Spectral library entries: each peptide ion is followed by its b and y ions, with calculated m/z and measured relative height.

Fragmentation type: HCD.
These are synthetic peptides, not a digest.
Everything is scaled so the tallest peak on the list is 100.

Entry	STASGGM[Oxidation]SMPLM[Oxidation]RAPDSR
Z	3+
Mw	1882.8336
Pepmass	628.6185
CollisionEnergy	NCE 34
M/Z | norm. int. % | label
:-: | :-: | :-:
175.119 | 10 | y1
189.087 | 19 | b2
260.124 | 4 | b3
262.151 | 100 | y2
347.156 | 5 | b4
529.774 | 19 | y9++
545.268 | 5 | y5
595.294 | 8 | y10++
638.810 | 16 | y11++
712.328 | 6 | y12++
740.839 | 6 | y13++
769.350 | 20 | y14++
812.866 | 23 | y15++
848.384 | 17 | y16++
END

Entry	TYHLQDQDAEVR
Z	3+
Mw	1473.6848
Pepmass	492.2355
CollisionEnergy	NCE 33
M/Z | norm. int. % | label
:-: | :-: | :-:
175.119 | 30 | y1
237.637 | 2 | y4++
265.118 | 2 | b2
274.187 | 79 | y2
322.164 | 4 | b5++
379.677 | 19 | b6++
402.177 | 59 | b3
403.230 | 50 | y3
443.706 | 2 | b7++
474.267 | 88 | y4
501.220 | 2 | b8++
515.261 | 22 | b4
589.294 | 100 | y5
605.794 | 3 | y10++
643.320 | 19 | b5
717.353 | 11 | y6
758.347 | 22 | b6
832.380 | 8 | y7
886.405 | 3 | b7
960.438 | 2 | y8
1001.432 | 5 | b8
1073.522 | 2 | y9
END

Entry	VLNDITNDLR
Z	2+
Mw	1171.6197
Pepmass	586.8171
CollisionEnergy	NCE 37
M/Z | norm. int. % | label
:-: | :-: | :-:
175.119 | 20 | y1
213.160 | 27 | b2
288.203 | 100 | y2
327.203 | 4 | b3
403.230 | 5 | y3
442.230 | 7 | b4
517.273 | 11 | y4
618.321 | 66 | y5
731.405 | 49 | y6
846.432 | 35 | y7
960.474 | 84 | y8
1073.559 | 10 | y9
END

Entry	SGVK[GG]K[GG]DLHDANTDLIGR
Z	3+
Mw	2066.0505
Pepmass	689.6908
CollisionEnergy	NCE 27
M/Z | norm. int. % | label
:-: | :-: | :-:
145.061 | 6 | b2
175.119 | 6 | y1
232.140 | 7 | y2
244.129 | 10 | b3
345.224 | 8 | y3
458.309 | 27 | y4
486.267 | 21 | b4
547.291 | 18 | b8++
556.278 | 38 | y10++
573.336 | 17 | y5
604.805 | 32 | b9++
612.820 | 76 | y11++
640.323 | 27 | b10++
670.334 | 29 | y12++
674.383 | 26 | y6
697.345 | 15 | b11++
728.405 | 11 | b5
747.868 | 6 | b12++
788.426 | 37 | y7
791.403 | 100 | y13++
805.382 | 16 | b13++
843.432 | 32 | b6
859.463 | 46 | y8
861.924 | 6 | b14++
912.472 | 91 | y14++
918.466 | 6 | b15++
956.516 | 13 | b7
962.006 | 9 | y15++
974.490 | 65 | y9
1111.549 | 9 | y10
END

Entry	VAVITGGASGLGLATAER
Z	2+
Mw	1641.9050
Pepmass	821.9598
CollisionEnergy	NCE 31
M/Z | norm. int. % | label
:-: | :-: | :-:
171.113 | 25 | b2
175.119 | 15 | y1
270.181 | 90 | b3
304.162 | 3 | y2
375.199 | 6 | y3
383.265 | 8 | b4
476.246 | 10 | y4
484.313 | 11 | b5
541.334 | 2 | b6
547.283 | 17 | y5
598.356 | 2 | b7
630.831 | 3 | y14++
660.367 | 7 | y6
669.393 | 3 | b8
687.373 | 3 | y15++
717.389 | 41 | y7
813.446 | 5 | b10
830.473 | 11 | y8
887.495 | 32 | y9
974.527 | 53 | y10
1045.564 | 15 | y11
1102.585 | 34 | y12
1159.607 | 89 | y13
1260.654 | 100 | y14
1373.738 | 19 | y15
END

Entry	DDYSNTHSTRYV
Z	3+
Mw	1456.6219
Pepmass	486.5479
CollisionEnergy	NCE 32
M/Z | norm. int. % | label
:-: | :-: | :-:
118.086 | 5 | y1
231.061 | 32 | b2
281.150 | 5 | y2
381.698 | 38 | y6++
432.222 | 22 | y7++
437.251 | 7 | y3
489.244 | 24 | y8++
532.760 | 96 | y9++
538.298 | 20 | y4
614.291 | 50 | y10++
625.330 | 100 | y5
671.805 | 8 | y11++
762.389 | 62 | y6
863.437 | 23 | y7
977.480 | 10 | y8
1064.512 | 6 | y9
END

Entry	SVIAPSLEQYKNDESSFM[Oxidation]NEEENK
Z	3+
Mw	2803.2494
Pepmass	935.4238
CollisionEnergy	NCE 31
M/Z | norm. int. % | label
:-: | :-: | :-:
147.113 | 9 | y1
187.108 | 97 | b2
261.156 | 28 | y2
300.192 | 100 | b3
371.229 | 19 | b4
390.198 | 12 | y3
519.241 | 21 | y4
648.284 | 12 | y5
762.326 | 20 | y6
858.854 | 4 | y14++
909.362 | 9 | y7
1056.430 | 11 | y8
1125.479 | 5 | y18++
1143.462 | 8 | y9
1168.995 | 7 | y19++
1217.521 | 38 | y20++
1230.494 | 10 | y10
1253.040 | 8 | y21++
1359.537 | 7 | y11
1474.564 | 4 | y12
1588.607 | 6 | y13
END

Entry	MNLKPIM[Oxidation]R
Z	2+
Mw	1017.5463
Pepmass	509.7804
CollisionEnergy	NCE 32
M/Z | norm. int. % | label
:-: | :-: | :-:
175.119 | 16 | y1
246.091 | 90 | b2
266.649 | 3 | y4++
330.697 | 7 | y5++
359.175 | 18 | b3
387.239 | 5 | y6++
435.238 | 2 | y3
444.260 | 19 | y7++
487.270 | 2 | b4
532.291 | 100 | y4
660.386 | 24 | y5
773.470 | 14 | y6
887.513 | 5 | y7
END

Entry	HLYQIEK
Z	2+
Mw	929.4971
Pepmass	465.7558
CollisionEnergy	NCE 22
M/Z | norm. int. % | label
:-: | :-: | :-:
147.113 | 37 | y1
251.150 | 69 | b2
271.640 | 6 | b4++
276.155 | 20 | y2
328.182 | 2 | b5++
389.239 | 8 | y3
392.703 | 5 | b6++
414.214 | 7 | b3
517.298 | 4 | y4
542.272 | 27 | b4
655.356 | 42 | b5
680.361 | 100 | y5
784.399 | 53 | b6
793.445 | 45 | y6
END